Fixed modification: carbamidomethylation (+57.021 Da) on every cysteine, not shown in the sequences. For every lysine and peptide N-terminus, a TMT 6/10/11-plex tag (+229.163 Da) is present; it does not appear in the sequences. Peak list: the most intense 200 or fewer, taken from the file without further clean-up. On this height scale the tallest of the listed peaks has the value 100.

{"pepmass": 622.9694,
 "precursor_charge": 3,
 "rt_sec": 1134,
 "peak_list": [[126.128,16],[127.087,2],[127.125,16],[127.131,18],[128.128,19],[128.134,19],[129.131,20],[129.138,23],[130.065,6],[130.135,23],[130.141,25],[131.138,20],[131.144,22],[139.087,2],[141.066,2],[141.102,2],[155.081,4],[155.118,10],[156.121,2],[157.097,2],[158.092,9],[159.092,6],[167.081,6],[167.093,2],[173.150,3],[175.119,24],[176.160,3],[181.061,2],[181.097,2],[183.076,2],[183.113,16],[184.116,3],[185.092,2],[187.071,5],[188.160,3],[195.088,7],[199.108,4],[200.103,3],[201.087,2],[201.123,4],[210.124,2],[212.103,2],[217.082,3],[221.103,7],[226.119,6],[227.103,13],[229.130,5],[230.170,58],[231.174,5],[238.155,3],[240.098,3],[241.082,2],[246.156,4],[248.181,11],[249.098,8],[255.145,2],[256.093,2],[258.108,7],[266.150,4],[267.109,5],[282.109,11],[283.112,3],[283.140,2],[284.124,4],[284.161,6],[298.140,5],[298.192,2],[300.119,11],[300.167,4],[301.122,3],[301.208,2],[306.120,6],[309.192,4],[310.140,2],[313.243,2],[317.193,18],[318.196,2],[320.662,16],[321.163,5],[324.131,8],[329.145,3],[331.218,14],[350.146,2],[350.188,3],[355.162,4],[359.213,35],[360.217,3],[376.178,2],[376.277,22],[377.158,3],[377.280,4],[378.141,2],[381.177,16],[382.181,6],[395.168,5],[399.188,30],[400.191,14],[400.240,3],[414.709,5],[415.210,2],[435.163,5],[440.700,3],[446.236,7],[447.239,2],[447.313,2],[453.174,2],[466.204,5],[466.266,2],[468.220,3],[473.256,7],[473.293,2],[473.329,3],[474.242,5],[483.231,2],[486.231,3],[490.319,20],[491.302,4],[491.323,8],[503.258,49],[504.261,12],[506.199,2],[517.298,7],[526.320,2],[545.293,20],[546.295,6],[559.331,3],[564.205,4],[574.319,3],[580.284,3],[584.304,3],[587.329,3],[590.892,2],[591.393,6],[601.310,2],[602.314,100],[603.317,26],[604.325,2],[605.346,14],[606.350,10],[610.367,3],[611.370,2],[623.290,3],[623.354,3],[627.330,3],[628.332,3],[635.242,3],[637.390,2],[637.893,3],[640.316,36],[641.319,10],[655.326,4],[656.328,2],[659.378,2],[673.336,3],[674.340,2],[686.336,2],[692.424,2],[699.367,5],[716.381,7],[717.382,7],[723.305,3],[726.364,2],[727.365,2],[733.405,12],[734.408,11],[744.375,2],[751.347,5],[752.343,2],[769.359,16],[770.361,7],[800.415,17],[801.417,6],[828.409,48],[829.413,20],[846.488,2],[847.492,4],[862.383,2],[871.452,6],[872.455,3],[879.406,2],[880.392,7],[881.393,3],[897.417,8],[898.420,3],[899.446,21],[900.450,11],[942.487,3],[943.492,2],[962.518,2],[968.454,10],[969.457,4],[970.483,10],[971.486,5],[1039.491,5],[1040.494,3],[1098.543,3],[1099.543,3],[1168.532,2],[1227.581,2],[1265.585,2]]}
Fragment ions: 126.128 (reporter ion); 127.087 (int(GP-CO)); 127.125 (reporter ion); 127.131 (reporter ion); 128.128 (reporter ion); 128.134 (reporter ion); 129.131 (reporter ion); 129.138 (reporter ion); 130.135 (reporter ion); 130.141 (reporter ion); 131.138 (reporter ion); 131.144 (reporter ion); 155.081 (int(GP)); 158.092 (y1-NH3); 159.092 (imm W); 167.093 (int(HG-CO)); 175.119 (y1); 183.076 (int(EA-H2O)); 187.071 (int(GE)); 195.088 (int(HG)); 199.108 (int(PE-CO)); 200.103 (int(AQ)); 201.087 (int(EA)); 227.103 (int(PE)); 229.130 (y2-NH3); 230.170 (tag ion); 231.174 (tag ion 13C); 240.098 (int(QE-H2O)); 246.156 (y2); 249.098 (int(EH-H2O)); 258.108 (int(QE)); 267.109 (int(EH)); 284.124 (int(GPE)); 298.140 (int(PEA)); 300.167 (y3-NH3); 306.120 (int(EHG-H2O)); 317.193 (y3); 318.196 (y3 13C); 320.662 (y6++); 321.163 (y6++ 13C); 324.131 (int(EHG)); 329.145 (int(AQE)); 331.218 (a1); 355.162 (int(GPEA)); 359.213 (b1); 360.217 (b1 13C); 376.178 (y7-H2O++); 377.158 (int(QEH-H2O)); 395.168 (int(QEH)); 440.700 (y8-NH3++); 446.236 (y4); 447.239 (y4 13C); 453.174 (int(EHGE)); 466.204 (int(AQEH)); 486.231 (y5-NH3); 503.258 (y5); 504.261 (y5 13C); 517.298 (a2); 545.293 (b2); 546.295 (b2 13C); 574.319 (a3); 584.304 (b3-H2O); 602.314 (b3); 603.317 (b3 13C); 604.325 (b3 13C2); 640.316 (y6); 641.319 (y6 13C); 699.367 (b4); 751.347 (y7-H2O); 769.359 (y7); 770.361 (y7 13C); 800.415 (a5); 801.417 (a5 13C); 828.409 (b5); 829.413 (b5 13C); 871.452 (a6); 872.455 (a6 13C); 879.406 (y8-H2O); 880.392 (y8-NH3); 881.393 (y8-NH3 13C); 897.417 (y8); 898.420 (y8 13C); 899.446 (b6); 900.450 (b6 13C); 942.487 (a7); 943.492 (a7 13C); 968.454 (y9); 969.457 (y9 13C); 970.483 (b7); 971.486 (b7 13C); 1039.491 (y10); 1040.494 (y10 13C); 1098.543 (b8); 1099.543 (b8 13C); 1168.532 (y11); 1227.581 (b9); 1265.585 (y12)
Peptide call: EWGPEAAQEHGEAAR
Chance of being right: 99%
PTMs: only the fixed ones; Error: +0.2 ppm; Neutral mass: 1865.886 Da; Order taken from the database: none

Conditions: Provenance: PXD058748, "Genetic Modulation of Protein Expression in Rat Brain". The sample analysed here came from Rattus norvegicus. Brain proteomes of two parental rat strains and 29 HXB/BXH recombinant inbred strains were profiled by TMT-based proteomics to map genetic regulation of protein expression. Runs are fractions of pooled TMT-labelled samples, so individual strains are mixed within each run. Sample details: material: whole brain. Proteins were digested with trypsin. Data were collected with HCD fragmentation on Orbitrap Fusion.